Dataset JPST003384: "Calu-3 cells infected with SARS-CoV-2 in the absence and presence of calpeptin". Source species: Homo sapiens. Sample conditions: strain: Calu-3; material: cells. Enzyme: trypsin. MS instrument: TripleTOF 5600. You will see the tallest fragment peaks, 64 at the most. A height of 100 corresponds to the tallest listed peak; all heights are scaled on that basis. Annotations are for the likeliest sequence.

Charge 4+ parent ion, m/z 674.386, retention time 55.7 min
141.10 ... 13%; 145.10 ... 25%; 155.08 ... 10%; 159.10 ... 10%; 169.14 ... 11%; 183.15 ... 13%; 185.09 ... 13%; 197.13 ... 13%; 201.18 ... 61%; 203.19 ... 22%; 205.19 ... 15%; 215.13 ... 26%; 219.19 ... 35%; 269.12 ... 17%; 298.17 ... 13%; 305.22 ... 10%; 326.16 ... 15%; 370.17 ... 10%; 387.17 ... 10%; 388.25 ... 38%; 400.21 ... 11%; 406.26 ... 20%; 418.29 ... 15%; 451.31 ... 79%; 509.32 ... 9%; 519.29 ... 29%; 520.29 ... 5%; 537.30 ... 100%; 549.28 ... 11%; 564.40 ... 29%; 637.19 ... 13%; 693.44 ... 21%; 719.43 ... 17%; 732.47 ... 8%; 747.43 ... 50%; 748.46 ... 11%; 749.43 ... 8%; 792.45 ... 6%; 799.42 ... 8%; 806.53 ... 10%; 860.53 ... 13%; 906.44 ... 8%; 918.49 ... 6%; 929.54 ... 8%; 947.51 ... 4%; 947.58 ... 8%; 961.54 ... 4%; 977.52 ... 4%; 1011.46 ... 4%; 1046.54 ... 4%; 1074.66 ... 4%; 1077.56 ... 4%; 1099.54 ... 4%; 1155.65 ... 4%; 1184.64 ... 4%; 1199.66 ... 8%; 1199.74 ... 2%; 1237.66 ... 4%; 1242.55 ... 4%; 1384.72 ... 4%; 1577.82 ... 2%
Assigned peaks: y1 451.31 | y2 564.40 | y3 693.44 | y4 806.53 | b1 406.26 | b2 537.30 | b4 747.43 | b5 860.53 | b2-H2O 519.29 | b6-H2O 929.54 | internal PGN 269.12
Candidate: (itraq8)-TMPILSPGNTQTLTELELK(itraq8) (prob. 90%)
PTMs: an iTRAQ 8-plex tag on the N-terminus and an iTRAQ 8-plex tag on K19; Formula: C105[13C]14H204N28[15N]2O37S; Monoisotopic mass: 2693.5135 Da; Explained intensity: 40%; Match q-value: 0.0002; Source protein: Nuclear pore complex protein Nup85 (NUP85, Q9BW27); Organism: Homo sapiens; Observed mass: 2693.515 Da; Residues the ladder does not order: P3-I4, S6-E15